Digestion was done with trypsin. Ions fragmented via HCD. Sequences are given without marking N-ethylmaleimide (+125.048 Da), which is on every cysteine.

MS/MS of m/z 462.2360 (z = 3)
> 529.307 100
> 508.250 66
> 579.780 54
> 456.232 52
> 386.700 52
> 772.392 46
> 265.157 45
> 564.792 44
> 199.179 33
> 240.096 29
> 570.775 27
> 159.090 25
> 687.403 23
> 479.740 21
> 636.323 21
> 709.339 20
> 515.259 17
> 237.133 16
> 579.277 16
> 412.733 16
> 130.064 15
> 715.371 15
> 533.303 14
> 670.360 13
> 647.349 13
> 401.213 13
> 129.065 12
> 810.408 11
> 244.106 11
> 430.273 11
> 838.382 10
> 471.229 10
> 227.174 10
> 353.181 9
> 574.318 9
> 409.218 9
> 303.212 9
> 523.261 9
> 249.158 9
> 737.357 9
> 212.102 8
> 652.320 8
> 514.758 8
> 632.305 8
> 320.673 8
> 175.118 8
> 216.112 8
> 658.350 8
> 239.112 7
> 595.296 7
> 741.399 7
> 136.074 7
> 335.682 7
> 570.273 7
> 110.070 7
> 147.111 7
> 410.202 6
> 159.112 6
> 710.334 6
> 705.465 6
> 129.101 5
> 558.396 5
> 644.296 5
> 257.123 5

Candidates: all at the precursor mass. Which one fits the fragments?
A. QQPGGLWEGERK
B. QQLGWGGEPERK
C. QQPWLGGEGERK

Which one? B, QQLGWGGEPERK. Matched b and y ions: 4 for A, 12 for B and 4 for C.

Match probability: 0.99
Interpreted peaks: y1-H2O+ at 129.101, y1+ at 147.111, imm W at 159.090, int GW-CO at 216.112, b2-H2O+ at 239.112, b2-NH3+ at 240.096, int GW at 244.106, b2+ at 257.123, y4++ at 265.157, y2+ at 303.212, y5-H2O++ at 320.673, b3-NH3+ at 353.181, y7++ at 386.700, b4-H2O+ at 409.218, b4-NH3+ at 410.202, precursor-H2O+++ at 456.232, y8-NH3++ at 471.229, y8++ at 479.740, y9++ at 508.250, y4+ at 529.307, y10++ at 564.792, b5-H2O+ at 595.296, b6-H2O+ at 652.320, y5+ at 658.350, b7-H2O+ at 709.339, y6+ at 715.371, y7+ at 772.392, b8-H2O+ at 838.382